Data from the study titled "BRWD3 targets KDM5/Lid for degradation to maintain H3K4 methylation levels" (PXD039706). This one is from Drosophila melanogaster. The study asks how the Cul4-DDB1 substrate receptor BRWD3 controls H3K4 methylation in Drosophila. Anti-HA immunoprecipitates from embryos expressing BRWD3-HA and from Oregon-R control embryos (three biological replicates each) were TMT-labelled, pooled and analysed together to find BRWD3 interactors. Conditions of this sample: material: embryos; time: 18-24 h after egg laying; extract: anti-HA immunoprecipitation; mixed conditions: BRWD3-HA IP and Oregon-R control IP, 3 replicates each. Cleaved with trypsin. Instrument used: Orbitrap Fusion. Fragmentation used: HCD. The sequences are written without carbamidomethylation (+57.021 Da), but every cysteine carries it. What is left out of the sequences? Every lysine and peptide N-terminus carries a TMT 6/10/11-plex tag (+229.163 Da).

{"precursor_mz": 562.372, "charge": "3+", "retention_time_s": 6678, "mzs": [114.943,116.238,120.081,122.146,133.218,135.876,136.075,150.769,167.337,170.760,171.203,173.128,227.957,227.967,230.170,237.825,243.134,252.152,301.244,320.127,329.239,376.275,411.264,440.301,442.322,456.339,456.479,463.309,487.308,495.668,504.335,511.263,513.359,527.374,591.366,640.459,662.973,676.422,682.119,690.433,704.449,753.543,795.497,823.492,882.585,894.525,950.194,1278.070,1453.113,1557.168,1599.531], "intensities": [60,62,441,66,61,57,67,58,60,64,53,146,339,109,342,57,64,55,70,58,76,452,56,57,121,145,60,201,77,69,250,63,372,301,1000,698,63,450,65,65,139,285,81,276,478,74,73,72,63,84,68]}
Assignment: LIALIEVLSQK (confidence 0.99)
Calculated mass: 1684.0904 Da
Intensity explained: 49%
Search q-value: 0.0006
Protein: Filamin-A (cher, Q9VEN1)
Residues: 49-59
Observed mass: 1684.094 Da
Order not shown by the fragments: L1-I2
Peak labels:
ion	m/z
y1	376.275
y2	504.335
y3	591.366
y4	704.449
b2	456.339
b3	527.374
b4	640.459
b5	753.543
b6	882.585
y2-NH3	487.308
int IE	243.134
tag ion	230.170